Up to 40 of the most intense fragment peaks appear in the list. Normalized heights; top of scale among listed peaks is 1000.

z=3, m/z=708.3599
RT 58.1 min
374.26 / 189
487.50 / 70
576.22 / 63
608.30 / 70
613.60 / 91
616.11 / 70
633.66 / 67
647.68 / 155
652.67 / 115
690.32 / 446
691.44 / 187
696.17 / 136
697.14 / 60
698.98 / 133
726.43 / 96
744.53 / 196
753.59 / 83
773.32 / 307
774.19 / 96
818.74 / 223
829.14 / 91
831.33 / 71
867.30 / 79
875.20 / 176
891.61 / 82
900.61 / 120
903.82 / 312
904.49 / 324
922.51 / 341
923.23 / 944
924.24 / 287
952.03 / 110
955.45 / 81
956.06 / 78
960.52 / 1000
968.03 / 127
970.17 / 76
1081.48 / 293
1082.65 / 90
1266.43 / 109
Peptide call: SGAAYM[+15.9949]EELIGQLQEIGIGK - probable
Modified residues: oxidation on M6 | Molecular formula: C92H151N23O32S | Precursor error: -1.8 ppm | Intensity explained: 40% | Cleavages seen: 7 of 19 | Precursor neutral mass: 2122.058 Da | Residues the ladder does not order: S1-I10, G11-Q12, Q14-E15, G19-K20
Peak identities: 374.26 y4; 487.50 y5; 744.53 y7; 1081.48 b10; 1266.43 b12; 633.66 b12^2; 690.32 b13^2; 818.74 b15^2; 903.82 b17^2; 960.52 b18^2; 726.43 y7-18 or b7; 1082.65 b10 M+1

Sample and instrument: Origin (species): Verticillium longisporum. Recorded for this sample: strain: Vl43; material: culture supernatant (exoproteome); medium: simulated xylem medium; time: 4 days in test medium after 4 days pre-culture. Digestion of the proteins employed trypsin. Mass spectrometer: LTQ Orbitrap Velos. Fragmentation method: CID. MS2 resolution: low (0.5 m/z tolerance).